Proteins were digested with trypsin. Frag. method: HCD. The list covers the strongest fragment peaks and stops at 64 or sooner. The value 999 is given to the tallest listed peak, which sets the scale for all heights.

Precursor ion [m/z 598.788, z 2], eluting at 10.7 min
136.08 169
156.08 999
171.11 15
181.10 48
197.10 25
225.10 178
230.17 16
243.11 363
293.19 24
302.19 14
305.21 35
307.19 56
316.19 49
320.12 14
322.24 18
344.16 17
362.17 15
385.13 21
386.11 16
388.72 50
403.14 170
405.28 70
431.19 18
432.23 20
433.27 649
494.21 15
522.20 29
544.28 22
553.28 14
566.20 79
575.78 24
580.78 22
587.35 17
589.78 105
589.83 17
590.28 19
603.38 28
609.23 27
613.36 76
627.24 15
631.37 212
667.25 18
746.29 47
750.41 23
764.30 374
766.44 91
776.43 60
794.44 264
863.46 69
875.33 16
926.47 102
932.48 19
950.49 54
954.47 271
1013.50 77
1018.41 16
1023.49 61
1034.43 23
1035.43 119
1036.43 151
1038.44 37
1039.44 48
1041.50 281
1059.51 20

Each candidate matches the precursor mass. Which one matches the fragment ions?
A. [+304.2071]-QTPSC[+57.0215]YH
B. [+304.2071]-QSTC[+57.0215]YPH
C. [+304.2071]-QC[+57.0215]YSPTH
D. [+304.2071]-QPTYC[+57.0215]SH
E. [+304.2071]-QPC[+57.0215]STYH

D = [+304.2071]-QPTYC[+57.0215]SH. Matched b and y ion counts: 6 for A, 4 for B, 4 for C, 11 for D and 5 for E.

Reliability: 99%
Identified fragments:
136.08  imm(Y)
156.08  y1
225.10  y2-H2O
243.11  y2
305.21  whole tag
344.16  internal PTY-H2O
362.17  internal PTY
385.13  y3-H2O
403.14  y3
405.28  a1
433.27  b1
522.20  internal PTYC[+57.0215]
566.20  y4
589.78  prec-H2O^2
590.28  prec-NH3^2
603.38  a3
609.23  internal PTYC[+57.0215]S
613.36  b3-H2O
631.37  b3
667.25  y5
746.29  y6-H2O
764.30  y6
766.44  a4
776.43  b4-H2O
794.44  b4
926.47  a5
954.47  b5
1013.50  a6
1023.49  b6-H2O
1041.50  b6